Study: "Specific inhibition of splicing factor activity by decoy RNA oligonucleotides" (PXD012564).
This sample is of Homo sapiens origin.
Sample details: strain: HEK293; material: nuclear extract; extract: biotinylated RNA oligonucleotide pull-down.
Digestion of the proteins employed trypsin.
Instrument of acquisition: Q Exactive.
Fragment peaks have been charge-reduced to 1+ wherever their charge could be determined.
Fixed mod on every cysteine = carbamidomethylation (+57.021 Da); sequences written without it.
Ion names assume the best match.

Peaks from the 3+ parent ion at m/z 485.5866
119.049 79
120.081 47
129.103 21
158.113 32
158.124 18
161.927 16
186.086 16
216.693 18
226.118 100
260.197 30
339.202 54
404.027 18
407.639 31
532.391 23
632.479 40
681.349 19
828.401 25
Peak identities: imm F = 120.081, b2 = 186.086, y5 = 681.349, y6 = 828.401
Top candidate: ANVDKVFFDLMR [90%]
PTMs: none
Elemental formula: C66H103N17O18S
Calculated monoisotopic mass: 1453.7388 Da
Precursor error: -0.5 ppm
Intensity explained: 18%